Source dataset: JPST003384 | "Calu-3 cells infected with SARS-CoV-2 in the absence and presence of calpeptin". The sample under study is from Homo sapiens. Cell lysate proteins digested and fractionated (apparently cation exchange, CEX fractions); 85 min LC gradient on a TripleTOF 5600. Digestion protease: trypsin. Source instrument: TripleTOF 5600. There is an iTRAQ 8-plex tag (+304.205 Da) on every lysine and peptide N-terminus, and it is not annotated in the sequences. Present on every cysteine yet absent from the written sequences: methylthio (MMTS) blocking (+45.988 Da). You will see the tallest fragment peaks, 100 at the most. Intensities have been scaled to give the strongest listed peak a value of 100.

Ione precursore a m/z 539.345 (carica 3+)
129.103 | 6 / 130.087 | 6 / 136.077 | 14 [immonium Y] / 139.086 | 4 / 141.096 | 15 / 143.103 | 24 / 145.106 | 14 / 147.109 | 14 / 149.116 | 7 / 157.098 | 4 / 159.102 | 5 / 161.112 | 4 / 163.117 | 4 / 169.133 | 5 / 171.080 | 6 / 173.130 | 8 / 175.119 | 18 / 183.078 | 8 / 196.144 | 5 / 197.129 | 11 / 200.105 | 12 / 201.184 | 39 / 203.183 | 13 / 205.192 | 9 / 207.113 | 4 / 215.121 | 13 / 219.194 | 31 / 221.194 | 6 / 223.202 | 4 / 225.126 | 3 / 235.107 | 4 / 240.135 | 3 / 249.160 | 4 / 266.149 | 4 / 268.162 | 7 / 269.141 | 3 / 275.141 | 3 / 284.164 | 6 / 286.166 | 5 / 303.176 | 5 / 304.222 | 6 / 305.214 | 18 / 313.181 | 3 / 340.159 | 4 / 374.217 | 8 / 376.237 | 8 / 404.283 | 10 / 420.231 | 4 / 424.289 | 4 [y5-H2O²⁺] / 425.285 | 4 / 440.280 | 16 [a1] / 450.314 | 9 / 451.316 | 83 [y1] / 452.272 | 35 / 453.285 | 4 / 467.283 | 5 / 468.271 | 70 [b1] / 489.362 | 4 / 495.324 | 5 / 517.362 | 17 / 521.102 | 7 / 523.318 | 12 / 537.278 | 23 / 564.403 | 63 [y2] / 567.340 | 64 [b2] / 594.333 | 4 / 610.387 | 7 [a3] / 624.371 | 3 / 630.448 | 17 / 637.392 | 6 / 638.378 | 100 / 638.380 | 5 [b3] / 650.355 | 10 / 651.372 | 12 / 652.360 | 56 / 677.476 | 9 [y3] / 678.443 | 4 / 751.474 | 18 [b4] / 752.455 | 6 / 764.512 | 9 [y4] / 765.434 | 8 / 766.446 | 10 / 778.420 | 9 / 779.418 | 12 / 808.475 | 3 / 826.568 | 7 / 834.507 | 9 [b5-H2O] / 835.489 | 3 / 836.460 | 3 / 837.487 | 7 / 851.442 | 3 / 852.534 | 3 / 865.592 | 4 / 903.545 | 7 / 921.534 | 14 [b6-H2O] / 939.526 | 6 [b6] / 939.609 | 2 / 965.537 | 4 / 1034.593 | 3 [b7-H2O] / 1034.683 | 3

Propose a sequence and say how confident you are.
{"YVALTSLLK": "99%"}

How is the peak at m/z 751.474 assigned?
m/z 751.474 is assigned as b4, that is, the first 4 residues (YVAL), charge 1+.

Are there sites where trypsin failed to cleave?
Missed cleavages: none.

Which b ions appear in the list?
b1, b2, b3, b4 and b6.